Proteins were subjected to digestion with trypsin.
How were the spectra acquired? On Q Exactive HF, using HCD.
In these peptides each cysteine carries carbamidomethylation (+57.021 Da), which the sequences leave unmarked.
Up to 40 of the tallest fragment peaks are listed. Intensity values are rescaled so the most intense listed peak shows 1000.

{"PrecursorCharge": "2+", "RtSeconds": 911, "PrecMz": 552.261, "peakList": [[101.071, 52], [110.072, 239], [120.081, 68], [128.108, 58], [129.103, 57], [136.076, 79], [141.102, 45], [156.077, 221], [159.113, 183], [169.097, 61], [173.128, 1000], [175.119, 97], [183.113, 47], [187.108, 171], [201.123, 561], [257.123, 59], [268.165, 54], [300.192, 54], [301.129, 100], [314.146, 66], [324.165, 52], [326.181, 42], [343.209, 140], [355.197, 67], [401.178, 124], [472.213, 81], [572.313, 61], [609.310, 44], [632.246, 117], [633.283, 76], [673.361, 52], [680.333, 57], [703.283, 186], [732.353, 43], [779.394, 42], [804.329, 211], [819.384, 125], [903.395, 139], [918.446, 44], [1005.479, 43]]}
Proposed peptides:
- SIVTACASGTH: 99%
Mods: only the fixed ones; Chemical formula: C44H74N14O17S; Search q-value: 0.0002; Cleavage: one end was not made by the enzyme
Fragment ions:
ion	m/z
a(2)	173.128
b(2)	201.123
imm H	110.072
y(1)	156.077
y(8)	804.329
y(7)	703.283
y(9)	903.395
y(4)	401.178
y(6)	632.246
y(5)	472.213
y(3)	314.146
y(2)	257.123
b(3)	300.192
b(2)-H2O	183.113